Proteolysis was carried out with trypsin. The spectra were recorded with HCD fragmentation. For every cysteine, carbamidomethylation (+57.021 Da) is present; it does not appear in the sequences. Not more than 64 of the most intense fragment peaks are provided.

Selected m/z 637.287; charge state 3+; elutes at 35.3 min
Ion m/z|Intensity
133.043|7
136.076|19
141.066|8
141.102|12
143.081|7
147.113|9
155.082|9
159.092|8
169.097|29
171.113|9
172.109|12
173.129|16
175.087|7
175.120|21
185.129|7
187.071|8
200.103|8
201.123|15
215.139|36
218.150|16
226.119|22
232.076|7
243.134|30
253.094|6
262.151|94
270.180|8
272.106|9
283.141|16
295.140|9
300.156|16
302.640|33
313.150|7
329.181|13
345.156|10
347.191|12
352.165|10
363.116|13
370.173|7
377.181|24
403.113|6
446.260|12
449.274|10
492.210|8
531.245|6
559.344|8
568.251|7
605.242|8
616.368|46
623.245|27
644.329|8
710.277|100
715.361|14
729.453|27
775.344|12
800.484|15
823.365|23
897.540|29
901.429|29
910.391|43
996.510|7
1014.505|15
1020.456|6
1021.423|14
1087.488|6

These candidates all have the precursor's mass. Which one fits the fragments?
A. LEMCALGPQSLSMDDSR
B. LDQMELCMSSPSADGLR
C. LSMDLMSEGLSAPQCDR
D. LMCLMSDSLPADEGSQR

A
b and y ions with a match: 13 for A, 3 for B, 2 for C and 1 for D.

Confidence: confident
Interpreted peaks: 175.120 [y1]; 262.151 [y2]; 377.181 [y3]; 492.210 [y4]; 623.245 [y5]; 710.277 [y6]; 823.365 [y7]; 910.391 [y8]; 568.251 [y10^2]; 243.134 [b2]; 605.242 [b5]; 775.344 [b7]; 1087.488 [b10]; 1020.456 [y9-H2O]; 1021.423 [y9-NH3]; 215.139 [a2]; 155.082 [internal GP]; 171.113 [internal LG]; 173.129 [internal SL-CO]; 185.129 [internal AL]; 201.123 [internal SL]; 226.119 [internal PQ]; 232.076 [internal CA]; 283.141 [internal GPQ]; 295.140 [internal PQS-H2O]; 313.150 [internal PQS]; 329.181 [internal QSL]; 345.156 [internal CAL]; 363.116 [internal MCA]; 370.173 [internal GPQS]; 133.043 [C(cam) immonium]
Likely interfering peptide: ADIATDKADLPAIGLVEAK (3+, m/z 637.69): 147.113 [y1]; 187.071 [b2]; 218.150 [y2]; 300.156 [b3]; 347.191 [y3]; 446.260 [y4]; 559.344 [y5]; 616.368 [y6]; 715.361 [b7]; 729.453 [y7]; 800.484 [y8]; 897.540 [y9]; 901.429 [b9]; 1014.505 [b10]